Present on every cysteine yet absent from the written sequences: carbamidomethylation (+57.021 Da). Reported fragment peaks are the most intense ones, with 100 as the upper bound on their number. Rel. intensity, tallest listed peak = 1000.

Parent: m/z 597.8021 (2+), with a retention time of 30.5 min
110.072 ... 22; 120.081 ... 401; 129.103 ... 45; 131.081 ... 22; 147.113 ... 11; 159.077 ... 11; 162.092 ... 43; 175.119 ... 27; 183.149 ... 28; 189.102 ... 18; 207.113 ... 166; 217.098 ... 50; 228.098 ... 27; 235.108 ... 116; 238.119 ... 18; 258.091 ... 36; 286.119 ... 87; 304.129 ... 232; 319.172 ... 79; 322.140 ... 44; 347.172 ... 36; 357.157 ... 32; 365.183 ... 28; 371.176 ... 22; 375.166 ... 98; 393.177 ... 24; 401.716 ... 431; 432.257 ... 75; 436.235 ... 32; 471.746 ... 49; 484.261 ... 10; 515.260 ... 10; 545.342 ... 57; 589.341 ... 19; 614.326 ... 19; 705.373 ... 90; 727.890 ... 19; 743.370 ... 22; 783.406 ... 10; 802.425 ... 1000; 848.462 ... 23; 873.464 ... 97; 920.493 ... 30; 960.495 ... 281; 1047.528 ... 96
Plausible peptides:
1. FSSAPCLLGSR (confidence 99%)
Molecular formula: C51H83N15O16S
Calculated mass: 1193.5863 Da
Precursor error: +2.8 ppm
Neutral mass: 1193.590 Da
Matched peaks: {"120.081": "F immonium", "131.081": "SA-CO internal", "159.077": "SA internal", "175.119": "y(1)", "207.113": "a(2)", "217.098": "b(2)-H2O", "235.108": "b(2)", "258.091": "PC internal", "304.129": "b(3)-H2O", "319.172": "y(3)", "322.140": "b(3)", "365.183": "a(4)", "371.176": "PCL internal", "375.166": "b(4)-H2O", "393.177": "b(4)", "401.716": "y(7)++", "432.257": "y(4)", "471.746": "y(9)-H2O++", "484.261": "PCLL internal", "515.260": "y(10)-H2O++", "545.342": "y(5)", "705.373": "y(6)", "802.425": "y(7)", "873.464": "y(8)", "960.495": "y(9)", "1047.528": "y(10)"}

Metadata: The sample material stems from Homo sapiens. Sample details: strain: U2OS; material: cells; method: Q Exactive HF; fraction: F6. The proteins were cleaved with trypsin. The method of fragmentation was HCD.